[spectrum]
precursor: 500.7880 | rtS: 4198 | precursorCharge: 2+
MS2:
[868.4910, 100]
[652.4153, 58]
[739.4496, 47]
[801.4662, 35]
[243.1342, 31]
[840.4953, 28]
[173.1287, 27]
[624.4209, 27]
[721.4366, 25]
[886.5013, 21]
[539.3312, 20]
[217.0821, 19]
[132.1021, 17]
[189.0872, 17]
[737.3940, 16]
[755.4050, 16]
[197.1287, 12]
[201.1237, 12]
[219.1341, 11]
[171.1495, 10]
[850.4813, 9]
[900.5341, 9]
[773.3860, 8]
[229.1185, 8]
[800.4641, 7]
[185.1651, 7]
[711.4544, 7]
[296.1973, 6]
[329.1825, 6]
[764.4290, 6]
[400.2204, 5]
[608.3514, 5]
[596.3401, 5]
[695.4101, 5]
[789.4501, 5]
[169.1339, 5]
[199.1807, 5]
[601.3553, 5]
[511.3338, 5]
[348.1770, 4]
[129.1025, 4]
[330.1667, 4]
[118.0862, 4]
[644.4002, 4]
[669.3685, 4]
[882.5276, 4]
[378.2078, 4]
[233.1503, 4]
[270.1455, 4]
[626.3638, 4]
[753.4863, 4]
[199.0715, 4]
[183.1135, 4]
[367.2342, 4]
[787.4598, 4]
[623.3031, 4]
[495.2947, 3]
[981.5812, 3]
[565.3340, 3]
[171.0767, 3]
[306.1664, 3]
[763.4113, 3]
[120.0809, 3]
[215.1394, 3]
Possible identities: {"SLQAPVVSTV": "90%"}
Modifications: none; Chemical formula: C44H77N11O15; Precursor mass error: +1.4 ppm; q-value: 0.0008; Precursor neutral mass: 999.561 Da; Stretches of unproven order: S1-L2, P5-V6
Peak labels: 118.09 y1+ | 219.13 y2+ | 306.17 y3+ | 601.36 y6+ | 201.12 b2+ | 329.18 b3+ | 400.22 b4+ | 596.34 b6+ | 695.41 b7+ | 183.11 b2-H2O+ | 764.43 b8-H2O+ | 173.13 a2+
Probably co-isolated: LPRTAISEL (2+, m/z 500.30): 132.10 y1+ | 348.18 y3+ | 539.33 b5+ | 652.42 b6+ | 739.45 b7+ | 789.45 y7+ | 868.49 b8+ | 886.50 y8+

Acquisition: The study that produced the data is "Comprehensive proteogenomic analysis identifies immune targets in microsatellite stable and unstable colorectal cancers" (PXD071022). Organism: Homo sapiens. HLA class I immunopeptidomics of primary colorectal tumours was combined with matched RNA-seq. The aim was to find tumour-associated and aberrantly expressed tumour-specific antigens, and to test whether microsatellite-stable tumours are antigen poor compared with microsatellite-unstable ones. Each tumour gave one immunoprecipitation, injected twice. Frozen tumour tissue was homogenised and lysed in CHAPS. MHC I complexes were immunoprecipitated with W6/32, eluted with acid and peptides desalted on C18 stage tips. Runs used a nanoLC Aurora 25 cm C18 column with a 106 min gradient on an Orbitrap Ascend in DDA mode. No protease step here; the peptides were measured undigested. Instrument used: Orbitrap Ascend.